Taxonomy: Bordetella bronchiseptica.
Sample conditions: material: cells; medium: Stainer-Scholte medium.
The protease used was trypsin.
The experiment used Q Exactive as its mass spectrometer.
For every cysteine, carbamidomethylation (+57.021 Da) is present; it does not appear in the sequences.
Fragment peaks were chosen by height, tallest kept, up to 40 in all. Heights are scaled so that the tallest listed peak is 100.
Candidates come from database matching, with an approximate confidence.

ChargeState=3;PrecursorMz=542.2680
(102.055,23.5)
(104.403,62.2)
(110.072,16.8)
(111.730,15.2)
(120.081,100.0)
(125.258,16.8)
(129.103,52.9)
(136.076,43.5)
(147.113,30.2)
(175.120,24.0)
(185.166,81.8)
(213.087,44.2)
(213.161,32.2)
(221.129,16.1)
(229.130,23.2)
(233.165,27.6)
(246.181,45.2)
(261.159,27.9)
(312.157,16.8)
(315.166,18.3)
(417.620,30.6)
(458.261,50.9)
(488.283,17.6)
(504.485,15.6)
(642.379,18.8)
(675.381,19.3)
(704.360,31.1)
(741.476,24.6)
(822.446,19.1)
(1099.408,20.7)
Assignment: VLYEMEGVSEELAR
Posterior probability: 0.90
Modifications: none; Calculated monoisotopic mass: 1623.7814 Da; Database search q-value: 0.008; From protein: Large ribosomal subunit protein uL16 (rplP, Q7WRB8); Position in protein: 102-115; Observed mass: 1623.782 Da
Peak labels:
(102.055,23.5) = Imm-E
(104.403,62.2) = ?
(110.072,16.8) = ?
(111.730,15.2) = ?
(120.081,100.0) = ?
(125.258,16.8) = ?
(129.103,52.9) = ?
(136.076,43.5) = Imm-Y
(147.113,30.2) = ?
(175.120,24.0) = y(1)
(185.166,81.8) = a(2)
(213.087,44.2) = ?
(213.161,32.2) = b(2)
(221.129,16.1) = ?
(229.130,23.2) = y(2)-NH3
(233.165,27.6) = ?
(246.181,45.2) = ?
(261.159,27.9) = ?
(312.157,16.8) = ?
(315.166,18.3) = ?
(417.620,30.6) = ?
(458.261,50.9) = ?
(488.283,17.6) = y(4)
(504.485,15.6) = ?
(642.379,18.8) = ?
(675.381,19.3) = ?
(704.360,31.1) = y(6)
(741.476,24.6) = ?
(822.446,19.1) = ?
(1099.408,20.7) = ?